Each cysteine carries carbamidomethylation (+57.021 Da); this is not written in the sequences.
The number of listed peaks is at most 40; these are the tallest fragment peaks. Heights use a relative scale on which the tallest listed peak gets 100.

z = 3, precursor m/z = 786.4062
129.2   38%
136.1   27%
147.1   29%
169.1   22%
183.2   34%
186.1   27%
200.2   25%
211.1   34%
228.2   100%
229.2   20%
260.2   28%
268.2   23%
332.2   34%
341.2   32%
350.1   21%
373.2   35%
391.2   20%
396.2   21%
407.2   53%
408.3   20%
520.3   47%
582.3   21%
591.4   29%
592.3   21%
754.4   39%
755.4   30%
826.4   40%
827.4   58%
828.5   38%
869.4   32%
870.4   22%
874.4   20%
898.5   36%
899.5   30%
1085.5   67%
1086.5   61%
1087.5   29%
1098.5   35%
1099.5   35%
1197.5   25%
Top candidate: LNYEGKPAVTAQSEDYALFIK
Match confidence: confident
Modified residues: none; Chemical formula: C108H165N25O34; Monoisotopic mass: 2356.1951 Da; Error: +0.7 ppm; Matched intensity: 47%; Cleavages seen: 11 of 20; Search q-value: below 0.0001; Protein match: Spermatogenesis-associated protein 20-like TRX domain-containing protein (Tery_0863, Q117Q5); Residues: 479-499; Organism: Trichodesmium erythraeum; Measured neutral mass: 2356.197 Da
Peak annotations:
- y1-H2O, 129.2
- imm Y, 136.1
- y1, 147.1
- a2, 200.2
- b2, 228.2
- y2, 260.2
- b3, 391.2
- y3, 407.2
- y3+i, 408.3
- y4, 520.3
- y5, 591.4
- y6, 754.4
- y15^2, 827.4
- y7, 869.4
- y7+i, 870.4
- y9, 1085.5

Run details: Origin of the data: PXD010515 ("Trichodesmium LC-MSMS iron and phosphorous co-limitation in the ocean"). Sampled organism(s): Trichodesmium erythraeum IMS101. Conditions of this sample: strain: IMS101. Digestion protease: trypsin. The instrument in this experiment was Orbitrap Fusion. MS2 resolution: low (0.5 m/z tolerance).